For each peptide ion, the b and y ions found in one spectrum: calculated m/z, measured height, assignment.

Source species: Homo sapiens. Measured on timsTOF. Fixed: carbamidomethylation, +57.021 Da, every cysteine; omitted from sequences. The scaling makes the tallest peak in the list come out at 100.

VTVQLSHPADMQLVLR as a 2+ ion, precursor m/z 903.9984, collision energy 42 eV
288.203	59	y2
387.271	61	y3
428.250	87	b4
541.334	73	b5
759.455	76	y6
765.425	83	b7
933.515	80	b9
1042.571	61	y9
1048.542	50	b10
1179.630	100	y10
1266.662	61	y11

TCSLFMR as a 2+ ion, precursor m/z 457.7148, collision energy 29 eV
262.086	7	b2
306.159	5	y2
349.118	4	b3
453.228	36	y3
566.312	27	y4
653.344	100	y5
740.311	4	b6
813.375	18	y6

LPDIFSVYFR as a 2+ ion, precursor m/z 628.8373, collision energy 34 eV
326.171	65	b3
439.255	25	b4
485.251	43	y3
584.319	25	y4
586.324	12	b5
671.351	87	y5
673.356	15	b6
818.420	100	y6
931.504	39	y7
1046.531	65	y8
1143.583	37	y9

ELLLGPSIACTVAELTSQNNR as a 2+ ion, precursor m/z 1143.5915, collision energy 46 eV
356.218	100	b3
403.205	90	y3
526.324	62	b5
618.295	31	y5
710.408	58	b7
719.343	72	y6
823.492	64	b8
832.427	69	y7
894.529	41	b9
961.470	41	y8
1032.507	24	y9
1054.560	69	b10
1131.575	46	y10
1155.608	56	b11
1232.623	31	y11
1254.676	51	b12
1392.654	61	y12
1463.691	42	y13
1576.775	39	y14

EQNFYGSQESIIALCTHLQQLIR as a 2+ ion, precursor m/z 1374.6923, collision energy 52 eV
401.287	100	y3
657.404	92	y5
770.488	47	y6
1352.747	61	y11
1465.831	64	y12

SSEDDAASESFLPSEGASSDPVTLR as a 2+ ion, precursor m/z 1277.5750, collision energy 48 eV
288.203	74	y2
389.251	100	y3
534.168	90	b5
585.372	36	y5
605.205	82	b6
874.463	28	y8
979.349	51	b10
1002.521	35	y10
1126.417	48	b11
1239.501	55	b12
1315.649	49	y13
1428.733	41	y14
1609.650	25	b16

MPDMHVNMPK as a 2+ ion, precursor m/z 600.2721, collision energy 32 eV
229.101	69	b2
244.166	46	y2
344.127	71	b3
375.206	40	y3
489.249	42	y4
588.317	41	y5
612.227	29	b5
711.295	91	b6
725.376	52	y6
825.338	63	b7
856.417	29	y7
956.379	72	b8
971.444	44	y8
1053.431	27	b9
1068.496	100	y9

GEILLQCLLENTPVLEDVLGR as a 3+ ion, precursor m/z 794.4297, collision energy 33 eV
345.224	26	y3
444.293	25	y4
606.833	100	y11²⁺
864.453	21	y15²⁺
900.515	71	y8
997.568	41	y9
1041.567	29	y18²⁺
1169.623	36	b10
1212.658	54	y11

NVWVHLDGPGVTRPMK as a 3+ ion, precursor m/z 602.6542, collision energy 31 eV
214.119	5	b2
278.153	4	y2
366.215	5	y6²⁺
375.206	8	y3
375.208	10	b6²⁺
400.198	15	b3
432.722	4	b7²⁺
443.252	18	y8²⁺
461.233	7	b8²⁺
471.763	15	y9²⁺
499.266	7	b4
529.277	7	y10²⁺
531.307	9	y4
538.270	4	b10²⁺
585.819	10	y11²⁺
587.804	4	b11²⁺
632.355	31	y5
636.325	3	b5
638.328	4	b12²⁺
654.348	71	y12²⁺
703.882	38	y13²⁺
716.378	5	b13²⁺
731.423	10	y6
749.409	2	b6
764.905	7	b14²⁺
788.445	19	y7
796.922	100	y14²⁺
830.425	6	b15²⁺
846.456	10	y15²⁺
864.436	5	b7
885.497	7	y8
921.458	5	b8
942.519	11	y9
1057.546	10	y10
1075.532	7	b10
1170.630	12	y11
1174.600	3	b11
1307.689	3	y12
1406.757	2	y13

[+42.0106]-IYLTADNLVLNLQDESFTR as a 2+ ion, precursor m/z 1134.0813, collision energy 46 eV
276.167	78	y2
319.165	75	b2
423.235	100	y3
432.249	59	b3
510.267	33	y4
533.297	74	b4
604.334	29	b5
639.310	58	y5
719.361	82	b6
754.337	92	y6
833.404	91	b7
882.395	33	y7
946.488	77	b8
995.479	68	y8
1045.556	86	b9
1109.522	68	y9
1158.641	33	b10
1222.606	43	y10
1272.683	52	b11
1321.675	35	y11
1385.767	30	b12
1513.826	41	b13
1548.802	84	y13

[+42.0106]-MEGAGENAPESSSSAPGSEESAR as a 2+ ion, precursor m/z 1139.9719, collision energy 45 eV
333.188	58	y3
360.122	62	b3
431.159	90	b4
462.231	26	y4
488.181	38	b5
591.273	29	y5
617.224	55	b6
678.305	60	y6
731.266	27	b7
735.327	17	y7
802.304	96	b8
832.380	100	y8
903.417	39	y9
990.449	38	y10
1028.399	40	b10
1077.481	60	y11
1164.513	40	y12
1251.545	28	y13
1376.527	36	b14
1477.640	74	y15
1662.720	30	y17

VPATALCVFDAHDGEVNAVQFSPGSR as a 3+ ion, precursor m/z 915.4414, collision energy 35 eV
503.257	86	y5
531.770	66	y10²⁺
581.304	88	y11²⁺
650.326	29	y6
699.330	78	b13²⁺
713.365	26	b7
727.840	81	b14²⁺
778.384	65	y7
812.433	86	b8
835.898	100	y16²⁺
841.896	29	b16²⁺
877.453	43	y8
893.411	43	y17²⁺
934.436	55	b18²⁺
966.945	49	y18²⁺
983.970	48	b19²⁺
1161.601	36	y11
1188.556	57	y22²⁺

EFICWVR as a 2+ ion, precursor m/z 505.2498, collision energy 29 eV
274.187	47	y2
277.118	36	b2
460.267	43	y3
620.297	99	y4
733.381	100	y5

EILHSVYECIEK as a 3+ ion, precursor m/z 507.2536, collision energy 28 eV
243.134	39	b2
276.155	14	y2
389.239	21	y3
421.192	38	y6²⁺
514.242	13	y8²⁺
549.270	68	y4
566.261	35	b9²⁺
580.309	10	b5
582.771	30	y9²⁺
639.313	31	y10²⁺
678.313	100	y5
679.377	23	b6
695.855	18	y11²⁺
841.376	48	y6
842.441	11	b7
940.444	14	y7
1027.476	14	y8
1131.514	13	b9